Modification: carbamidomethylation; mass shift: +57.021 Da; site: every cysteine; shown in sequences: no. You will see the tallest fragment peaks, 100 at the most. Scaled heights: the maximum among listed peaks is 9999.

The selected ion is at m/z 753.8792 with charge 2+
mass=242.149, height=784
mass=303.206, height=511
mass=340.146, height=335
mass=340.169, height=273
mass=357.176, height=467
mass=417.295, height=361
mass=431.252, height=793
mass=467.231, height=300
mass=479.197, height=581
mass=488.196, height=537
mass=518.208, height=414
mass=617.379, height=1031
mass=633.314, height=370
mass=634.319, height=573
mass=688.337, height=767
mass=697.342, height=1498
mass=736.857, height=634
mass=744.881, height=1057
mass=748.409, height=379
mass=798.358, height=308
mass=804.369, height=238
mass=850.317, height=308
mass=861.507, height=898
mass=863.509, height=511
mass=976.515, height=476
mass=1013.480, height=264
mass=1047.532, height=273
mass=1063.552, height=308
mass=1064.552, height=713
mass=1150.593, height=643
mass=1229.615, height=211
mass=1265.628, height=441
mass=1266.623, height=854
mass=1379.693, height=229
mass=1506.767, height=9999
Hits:
1. IQDSSDLMNSIKR [confident, 99%]
Modifications: none
Formula: C61H107N19O23S
Monoisotopic mass: 1505.7508 Da
Precursor error: -4.6 ppm
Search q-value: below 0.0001
Protein's organism: Flavobacterium johnsoniae
Stretches of unproven order: N9-R13
Assignments: 242.149 b_2 | 340.146 b_3-17 | 357.176 b_3 | 431.252 y_7^2+ | 617.379 y_5 | 633.314 y_11^2+ | 688.337 y_12-18^2+ | 697.342 y_12^2+ | 744.881 prec-18^2+ | 748.409 y_6 | 861.507 y_7 | 976.515 y_8 | 1063.552 y_9 | 1150.593 y_10 | 1265.628 y_11 | 1506.767 prec

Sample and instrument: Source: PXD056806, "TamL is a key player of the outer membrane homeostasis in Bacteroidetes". organism=Flavobacterium johnsoniae. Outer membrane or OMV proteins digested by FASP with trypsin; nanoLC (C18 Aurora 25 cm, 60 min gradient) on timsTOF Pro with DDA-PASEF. Recorded for this sample: medium: CYE medium. Digestion enzyme: trypsin. Data were collected on timsTOF Pro.